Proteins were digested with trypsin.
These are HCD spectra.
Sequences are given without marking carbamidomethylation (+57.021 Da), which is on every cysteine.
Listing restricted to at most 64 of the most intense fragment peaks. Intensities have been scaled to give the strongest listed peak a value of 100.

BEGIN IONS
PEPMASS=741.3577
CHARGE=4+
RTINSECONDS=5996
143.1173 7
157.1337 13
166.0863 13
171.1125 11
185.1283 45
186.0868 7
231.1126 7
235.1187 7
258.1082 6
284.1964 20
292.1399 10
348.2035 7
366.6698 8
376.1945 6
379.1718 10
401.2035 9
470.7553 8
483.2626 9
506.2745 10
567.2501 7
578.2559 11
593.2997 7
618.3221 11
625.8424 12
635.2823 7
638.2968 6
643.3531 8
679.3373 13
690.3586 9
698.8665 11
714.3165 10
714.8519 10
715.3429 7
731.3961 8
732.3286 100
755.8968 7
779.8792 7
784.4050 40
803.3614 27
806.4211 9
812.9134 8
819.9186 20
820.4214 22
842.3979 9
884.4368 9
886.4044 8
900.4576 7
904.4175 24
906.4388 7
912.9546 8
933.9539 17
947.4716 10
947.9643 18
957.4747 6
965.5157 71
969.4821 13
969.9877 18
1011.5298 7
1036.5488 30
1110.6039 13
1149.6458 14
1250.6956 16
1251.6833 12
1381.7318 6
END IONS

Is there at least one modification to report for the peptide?
Negative.

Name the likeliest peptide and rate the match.
#1 LPHNIDLHAVTGQGGGAEGSFTAPGHSSTF - secure, 99%

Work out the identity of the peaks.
[(143.12, "int(AV-CO)"), (166.09, "y1"), (171.11, "int(AV)"), (186.09, "int(GQ)"), (235.12, "int(PH)"), (258.11, "int(GAE)"), (292.14, "int(PGH)"), (348.20, "b3"), (366.67, "y7²⁺"), (379.17, "int(PGHS)"), (470.76, "b8²⁺"), (506.27, "b9²⁺"), (567.25, "int(PGHSST)"), (578.26, "y5"), (625.84, "b12-H2O²⁺"), (635.28, "y6"), (690.36, "b6"), (698.87, "b13²⁺"), (714.32, "y7-H2O"), (732.33, "y7"), (755.90, "b15²⁺"), (784.41, "b16²⁺"), (803.36, "y8"), (819.92, "b17²⁺"), (820.42, "b17²⁺ iso1"), (884.44, "b18²⁺"), (886.40, "y9-H2O"), (904.42, "y9"), (912.95, "b19²⁺"), (947.47, "b20-H2O²⁺"), (947.96, "b20-NH3²⁺"), (1011.53, "b9"), (1110.60, "b10")]

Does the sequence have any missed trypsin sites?
None.

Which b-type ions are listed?
b3, b6, b8, b9, b10, b13, b15, b16, b17, b18 and b19.

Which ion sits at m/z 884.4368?
The ion b18²⁺ accounts for m/z 884.4368: the first 18 residues (LPHNIDLHAVTGQGGGAE), charge 2+.

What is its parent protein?
Copper-containing nitrite reductase (B9G79_06270, A0A1Z3N6X4, Bdellovibrio bacteriovorus), residues 107 to 136; the same sequence is also encoded elsewhere (other genes: 2).